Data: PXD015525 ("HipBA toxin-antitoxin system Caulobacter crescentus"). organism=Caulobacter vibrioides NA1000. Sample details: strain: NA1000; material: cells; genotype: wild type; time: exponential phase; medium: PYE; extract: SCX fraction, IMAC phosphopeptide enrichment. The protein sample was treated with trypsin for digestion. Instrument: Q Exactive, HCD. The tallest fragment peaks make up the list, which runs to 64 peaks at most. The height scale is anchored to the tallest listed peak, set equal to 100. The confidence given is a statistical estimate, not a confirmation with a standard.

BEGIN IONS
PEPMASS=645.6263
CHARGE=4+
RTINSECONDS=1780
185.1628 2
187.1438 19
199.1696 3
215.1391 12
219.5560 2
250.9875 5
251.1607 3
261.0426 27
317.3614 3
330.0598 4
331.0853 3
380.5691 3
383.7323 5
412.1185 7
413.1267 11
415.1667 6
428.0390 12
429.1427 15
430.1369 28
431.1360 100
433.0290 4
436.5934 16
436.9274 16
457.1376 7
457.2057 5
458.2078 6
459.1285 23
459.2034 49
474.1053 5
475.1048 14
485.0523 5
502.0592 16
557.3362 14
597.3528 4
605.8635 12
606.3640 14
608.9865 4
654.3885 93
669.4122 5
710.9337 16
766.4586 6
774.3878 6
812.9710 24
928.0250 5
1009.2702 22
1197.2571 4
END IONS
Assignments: {"a2": 187.1438, "b2": 215.1391, "y12^3": 436.5934, "y12^3 13C": 436.9274, "y10^2": 557.3362, "y11-NH3^2": 597.3528, "y11^2": 605.8635, "y11^2 13C": 606.3640, "y12^2": 654.3885, "y13^2": 710.9337, "y15^2": 812.9710}
Putative IDs: {"TLLDLGLTQGFLPPPPRPAAHVLR": 0.90}
Modifications: none | Formula: C120H195N33O30 | Calculated monoisotopic mass: 2578.4748 Da | Precursor error: +0.5 ppm | Explained intensity: 36% | Bonds covered: 6 of 23 | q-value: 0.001 | Taxon: Caulobacter vibrioides | Stretches of unproven order: T1-L2, L3-Q9, G10-F11, P15-R24